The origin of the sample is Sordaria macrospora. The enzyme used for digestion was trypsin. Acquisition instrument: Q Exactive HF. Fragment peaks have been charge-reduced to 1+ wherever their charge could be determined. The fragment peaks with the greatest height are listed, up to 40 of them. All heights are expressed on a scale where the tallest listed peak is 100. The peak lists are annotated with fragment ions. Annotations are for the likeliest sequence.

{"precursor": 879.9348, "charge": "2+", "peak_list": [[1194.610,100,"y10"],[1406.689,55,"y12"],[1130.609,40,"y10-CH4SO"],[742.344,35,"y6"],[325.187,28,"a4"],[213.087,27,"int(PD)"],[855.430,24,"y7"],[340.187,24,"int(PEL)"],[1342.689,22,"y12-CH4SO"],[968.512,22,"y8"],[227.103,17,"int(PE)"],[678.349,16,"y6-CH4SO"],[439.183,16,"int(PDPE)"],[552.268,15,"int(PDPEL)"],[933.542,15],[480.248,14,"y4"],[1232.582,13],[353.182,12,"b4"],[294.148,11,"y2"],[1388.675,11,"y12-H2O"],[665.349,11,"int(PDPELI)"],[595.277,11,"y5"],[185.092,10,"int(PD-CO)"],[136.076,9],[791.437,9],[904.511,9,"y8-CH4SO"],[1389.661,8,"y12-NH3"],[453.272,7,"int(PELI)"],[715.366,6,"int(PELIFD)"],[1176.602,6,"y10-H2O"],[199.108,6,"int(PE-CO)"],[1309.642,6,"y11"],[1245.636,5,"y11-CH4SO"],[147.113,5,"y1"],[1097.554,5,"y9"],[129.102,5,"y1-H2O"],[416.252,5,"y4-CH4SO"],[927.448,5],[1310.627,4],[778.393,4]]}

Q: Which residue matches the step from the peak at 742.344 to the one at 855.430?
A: Spacing 113.086 -> leucine or isoleucine (L/I), residue mass 113.084.

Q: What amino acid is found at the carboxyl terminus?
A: Lysine, written K.

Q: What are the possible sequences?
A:
1) (-17.03)-QGALPDPELIFDSVM(+15.99)K (0.99)

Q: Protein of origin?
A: Linoleate diol synthase (SMACR_09193, A0A8S9A3N1), residues 210 to 225.

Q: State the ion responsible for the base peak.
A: m/z 1194.610, ion y10, the last 10 residues (PELIFDSVMK), charge 1+.

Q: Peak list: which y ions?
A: y1, y2, y4, y5, y6, y7, y8, y9, y10, y11 and y12.